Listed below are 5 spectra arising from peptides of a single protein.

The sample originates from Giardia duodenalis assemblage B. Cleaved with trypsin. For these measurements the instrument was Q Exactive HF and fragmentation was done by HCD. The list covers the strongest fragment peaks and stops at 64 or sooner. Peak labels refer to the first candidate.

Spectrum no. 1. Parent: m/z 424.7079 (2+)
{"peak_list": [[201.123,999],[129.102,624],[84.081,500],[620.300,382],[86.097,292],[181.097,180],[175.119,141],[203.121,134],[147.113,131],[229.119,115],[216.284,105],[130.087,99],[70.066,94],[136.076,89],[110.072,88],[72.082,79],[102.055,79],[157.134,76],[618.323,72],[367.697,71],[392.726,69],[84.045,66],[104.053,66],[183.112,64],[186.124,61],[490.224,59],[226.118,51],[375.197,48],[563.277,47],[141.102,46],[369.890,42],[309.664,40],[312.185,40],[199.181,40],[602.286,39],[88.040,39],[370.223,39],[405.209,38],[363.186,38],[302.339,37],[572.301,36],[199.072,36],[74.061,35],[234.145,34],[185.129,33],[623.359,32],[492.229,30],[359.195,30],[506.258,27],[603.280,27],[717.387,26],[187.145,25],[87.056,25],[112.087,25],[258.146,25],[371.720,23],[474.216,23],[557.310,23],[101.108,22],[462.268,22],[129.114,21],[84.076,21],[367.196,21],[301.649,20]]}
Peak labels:
* 201.12 = a2
* 129.10 = y1-H2O
* 84.08 = immonium K-NH3
* 620.30 = y7
* 86.10 = immonium L/I
* 147.11 = y1
* 229.12 = b2
* 130.09 = y1-NH3
* 563.28 = y6
* 602.29 = y7-H2O
* 88.04 = a1
* 405.21 = y4
* 74.06 = immonium T
* 234.15 = y2
* 506.26 = y5
* 603.28 = y7-NH3
* 87.06 = immonium N
* 258.15 = a3
* 101.11 = immonium K
* 367.20 = y8 2+
* 301.65 = y7-H2O 2+
Shortlist:
  DLGGTGNSK (confidence 99%)

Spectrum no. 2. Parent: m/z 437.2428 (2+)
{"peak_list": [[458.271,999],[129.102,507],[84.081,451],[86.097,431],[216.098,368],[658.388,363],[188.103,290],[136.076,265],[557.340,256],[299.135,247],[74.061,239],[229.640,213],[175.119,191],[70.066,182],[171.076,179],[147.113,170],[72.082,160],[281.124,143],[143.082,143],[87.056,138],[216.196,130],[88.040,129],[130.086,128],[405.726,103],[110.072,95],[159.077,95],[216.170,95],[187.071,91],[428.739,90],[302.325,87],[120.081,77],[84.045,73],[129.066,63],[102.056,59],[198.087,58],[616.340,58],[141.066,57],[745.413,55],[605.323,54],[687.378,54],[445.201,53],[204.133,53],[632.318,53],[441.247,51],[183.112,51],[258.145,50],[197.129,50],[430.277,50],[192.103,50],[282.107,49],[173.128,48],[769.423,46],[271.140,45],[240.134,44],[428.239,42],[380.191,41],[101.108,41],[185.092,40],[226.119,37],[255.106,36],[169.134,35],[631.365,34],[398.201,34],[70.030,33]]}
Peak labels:
* 458.27 = y4
* 216.10 = b2
* 658.39 = y6
* 188.10 = a2
* 557.34 = y5
* 299.14 = b3-H2O
* 74.06 = immonium T
* 229.64 = y4 2+
* 175.12 = y1
* 70.07 = immonium P
* 72.08 = immonium V
* 87.06 = a1
* 198.09 = b2-H2O
* 441.25 = y4-NH3
* 197.13 = internal VP
* 428.24 = prec-H2O 2+
* 169.13 = internal VP-CO
* 398.20 = b4-H2O
Shortlist:
  NTTVPVSR (confidence 99%)

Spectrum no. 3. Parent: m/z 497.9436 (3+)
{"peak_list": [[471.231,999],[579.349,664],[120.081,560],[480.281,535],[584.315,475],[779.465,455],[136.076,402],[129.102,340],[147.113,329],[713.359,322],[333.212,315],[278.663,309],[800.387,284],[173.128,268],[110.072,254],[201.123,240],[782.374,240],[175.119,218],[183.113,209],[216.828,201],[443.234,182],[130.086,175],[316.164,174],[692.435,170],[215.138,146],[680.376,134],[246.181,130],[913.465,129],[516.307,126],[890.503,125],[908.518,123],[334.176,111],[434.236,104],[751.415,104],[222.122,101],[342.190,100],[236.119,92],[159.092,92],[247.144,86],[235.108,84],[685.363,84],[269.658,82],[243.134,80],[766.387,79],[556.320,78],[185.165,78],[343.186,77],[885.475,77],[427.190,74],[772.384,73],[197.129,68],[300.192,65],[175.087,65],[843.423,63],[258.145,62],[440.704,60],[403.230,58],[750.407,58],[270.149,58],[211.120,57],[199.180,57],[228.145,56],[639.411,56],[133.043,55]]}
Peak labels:
* 471.23 = b4
* 579.35 = y5
* 120.08 = immonium F
* 480.28 = y4
* 584.32 = b5
* 779.47 = y7
* 129.10 = y1-H2O
* 147.11 = y1
* 713.36 = b6
* 333.21 = y3
* 800.39 = b7
* 173.13 = internal SL-CO
* 201.12 = internal SL
* 782.37 = b7-H2O
* 183.11 = internal SL-H2O
* 443.23 = a4
* 130.09 = y1-NH3
* 316.16 = internal VFS-H2O
* 692.44 = y6
* 215.14 = internal EL-CO
* 246.18 = y2
* 913.47 = b8
* 890.50 = y8-H2O
* 334.18 = internal VFS
* 342.19 = b3
* 236.12 = b4 2+
* 247.14 = internal VF
* 235.11 = internal FS
* 685.36 = a6
* 243.13 = internal EL
* 556.32 = a5
* 885.48 = a8
* 300.19 = internal SLV
* 211.12 = b2-NH3
* 228.15 = b2
Shortlist:
  ARNELESLVFSVK (confidence 99%)

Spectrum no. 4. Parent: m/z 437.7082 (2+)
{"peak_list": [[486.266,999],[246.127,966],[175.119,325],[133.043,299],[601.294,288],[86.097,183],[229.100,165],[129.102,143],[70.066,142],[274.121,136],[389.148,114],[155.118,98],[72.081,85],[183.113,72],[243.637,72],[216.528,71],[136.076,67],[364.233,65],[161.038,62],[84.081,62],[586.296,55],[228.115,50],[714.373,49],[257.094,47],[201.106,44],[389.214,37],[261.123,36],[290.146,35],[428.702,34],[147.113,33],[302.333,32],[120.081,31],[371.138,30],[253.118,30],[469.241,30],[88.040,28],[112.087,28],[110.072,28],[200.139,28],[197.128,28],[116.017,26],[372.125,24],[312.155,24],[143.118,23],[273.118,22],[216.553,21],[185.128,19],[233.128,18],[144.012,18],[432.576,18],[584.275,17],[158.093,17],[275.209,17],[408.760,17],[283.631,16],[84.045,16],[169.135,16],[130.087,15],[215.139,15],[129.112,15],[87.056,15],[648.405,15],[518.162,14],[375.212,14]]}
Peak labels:
* 486.27 = y4
* 246.13 = a2
* 175.12 = y1
* 133.04 = a1
* 601.29 = y5
* 86.10 = immonium L/I
* 70.07 = immonium P
* 274.12 = b2
* 389.15 = b3
* 72.08 = immonium V
* 243.64 = y4 2+
* 714.37 = y6
* 389.21 = y3
* 290.15 = y2
* 428.70 = prec-H2O 2+
* 371.14 = b3-H2O
* 469.24 = y4-NH3
* 88.04 = immonium D
* 112.09 = immonium R-NH3
* 197.13 = internal PV
* 312.16 = internal DPV
* 273.12 = y2-NH3
* 158.09 = y1-NH3
* 169.14 = internal PV-CO
* 129.11 = immonium R
Shortlist:
  C(+57.02)LDPVDR (confidence 99%)

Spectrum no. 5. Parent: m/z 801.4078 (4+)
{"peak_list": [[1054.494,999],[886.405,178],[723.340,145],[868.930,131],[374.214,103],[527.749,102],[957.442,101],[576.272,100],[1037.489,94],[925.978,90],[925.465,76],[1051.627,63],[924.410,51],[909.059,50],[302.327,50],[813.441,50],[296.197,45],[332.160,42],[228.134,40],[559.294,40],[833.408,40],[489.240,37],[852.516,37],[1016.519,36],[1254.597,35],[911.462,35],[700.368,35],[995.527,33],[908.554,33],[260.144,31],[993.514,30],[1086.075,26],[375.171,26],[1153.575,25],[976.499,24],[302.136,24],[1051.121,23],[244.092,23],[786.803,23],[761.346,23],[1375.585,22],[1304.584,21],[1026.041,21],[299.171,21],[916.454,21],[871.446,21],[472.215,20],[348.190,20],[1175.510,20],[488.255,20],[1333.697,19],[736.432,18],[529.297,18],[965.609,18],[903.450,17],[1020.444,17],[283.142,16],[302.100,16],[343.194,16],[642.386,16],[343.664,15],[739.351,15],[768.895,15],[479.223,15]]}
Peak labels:
* 1054.49 = y9
* 886.41 = y7
* 723.34 = y6
* 868.93 = b16 2+
* 374.21 = y3
* 527.75 = y9 2+
* 957.44 = y8
* 576.27 = y5
* 1037.49 = b9
* 925.47 = b17 2+
* 924.41 = b8
* 332.16 = internal PAY
* 559.29 = b5
* 833.41 = b15 2+
* 489.24 = y4
* 1016.52 = b19-H2O 2+
* 1254.60 = y11
* 260.14 = b2
* 375.17 = b3
* 1153.58 = y10
* 302.14 = internal TEA
* 761.35 = b7
* 916.45 = b17-H2O 2+
* 472.22 = y4-NH3
* 488.26 = b4
* 768.90 = b14 2+
* 479.22 = y8 2+
Shortlist:
  MKDIASDYLGNKVTEAIVTVPAYFSDAQR (confidence 99%)

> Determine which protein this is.
Cytosolic HSP70 (QR46_4664, A0A132NNL3).

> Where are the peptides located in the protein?
MKDIASDYLGNKVTEAIVTVPAYFSDAQR (149-177), CLDPVDR (338-344), NTTVPVSR (446-453), DLGGTGNSK (521-529), ARNELESLVFSVK (568-580).

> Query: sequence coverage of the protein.
66 of 685 residues, which is 10%.